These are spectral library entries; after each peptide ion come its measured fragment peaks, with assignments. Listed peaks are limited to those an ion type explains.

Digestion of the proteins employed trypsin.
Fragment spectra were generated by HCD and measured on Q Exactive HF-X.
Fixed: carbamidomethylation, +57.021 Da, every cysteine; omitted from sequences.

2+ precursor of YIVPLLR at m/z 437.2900
136.078 [538] (immonium Y)
158.095 [11] (y1-NH3)
175.121 [130] (y1)
183.152 [289] (internal PL-CO)
185.168 [22] (internal IV-CO)
197.131 [10] (internal VP)
199.183 [20] (internal LL-CO)
211.147 [228] (internal PL)
213.163 [12] (internal IV)
227.180 [11] (internal LL)
249.163 [979] (a2)
249.677 [165] (y4++)
271.180 [22] (y2-NH3)
277.159 [559] (b2)
288.207 [21] (y2)
299.212 [33] (y5++)
310.216 [12] (internal IVP)
324.233 [48] (internal PLL)
376.229 [19] (b3)
401.294 [41] (y3)
481.320 [61] (y4-NH3)
498.347 [999] (y4)
580.393 [25] (y5-NH3)
597.417 [786] (y5)
710.503 [95] (y6)
How sure: 0.99

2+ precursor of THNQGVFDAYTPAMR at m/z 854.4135
110.073 [79] (immonium H)
175.121 [117] (y1)
211.122 [67] (a2)
239.117 [999] (b2)
353.161 [221] (b3)
474.256 [266] (y4)
481.222 [151] (b4)
538.243 [76] (b5)
575.305 [134] (y5)
637.315 [162] (b6)
738.373 [78] (y6)
803.886 [153] (y14++)
809.407 [282] (y7)
845.408 [72] (precursor-H2O++)
845.900 [138] (precursor-NH3++)
899.415 [68] (b8)
924.439 [158] (y8)
1071.507 [383] (y9)
1170.571 [80] (y10)
1227.598 [313] (y11)
1338.635 [62] (y12-NH3)
1355.662 [156] (y12)
1469.704 [426] (y13)
How sure: 0.99

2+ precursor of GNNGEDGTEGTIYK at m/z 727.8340
129.104 [182] (y1-H2O)
130.089 [118] (y1-NH3)
136.078 [122] (immonium Y)
147.115 [390] (y1)
155.047 [150] (b2-NH3)
172.074 [592] (b2)
269.092 [279] (b3-NH3)
286.118 [112] (b3)
301.118 [152] (internal NGE)
310.180 [662] (y2)
326.114 [188] (b4-NH3)
343.141 [99] (b4)
423.266 [223] (y3)
455.159 [119] (b5-NH3)
524.314 [98] (y4)
581.339 [401] (y5)
693.356 [98] (y6-NH3)
719.323 [89] (precursor-NH3++)
811.433 [206] (y7)
850.440 [114] (y8-H2O)
868.454 [700] (y8)
965.475 [113] (y9-H2O)
983.482 [999] (y9)
1094.516 [77] (y10-H2O)
1112.528 [239] (y10)
1169.549 [479] (y11)
1266.569 [76] (y12-NH3)
How sure: 0.99

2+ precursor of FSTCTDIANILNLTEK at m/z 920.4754
120.083 [408] (immonium F)
129.104 [110] (y1-H2O)
133.045 [105] (immonium C(cam))
147.115 [172] (y1)
207.115 [125] (a2)
217.102 [146] (b2-H2O)
228.137 [106] (internal NI)
235.111 [157] (b2)
262.089 [258] (internal TC)
276.159 [114] (y2)
318.149 [332] (b3-H2O)
377.120 [148] (internal CTD)
377.208 [339] (y3)
478.169 [192] (internal TCTD)
490.294 [194] (y4)
604.338 [445] (y5)
712.269 [169] (b6)
717.424 [449] (y6)
830.512 [198] (y7)
944.554 [459] (y8)
1015.592 [999] (y9)
1128.678 [309] (y10)
1243.707 [386] (y11)
1344.752 [391] (y12)
How sure: 0.99

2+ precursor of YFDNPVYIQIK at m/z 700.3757
120.083 [999] (immonium F)
129.104 [128] (y1-H2O)
136.078 [874] (immonium Y)
147.115 [165] (y1)
283.148 [790] (a2)
311.142 [199] (b2)
388.260 [129] (y3)
430.771 [114] (y7++)
501.346 [164] (y4)
664.414 [229] (y5)
860.537 [430] (y7)
1089.608 [226] (y9)
How sure: 0.99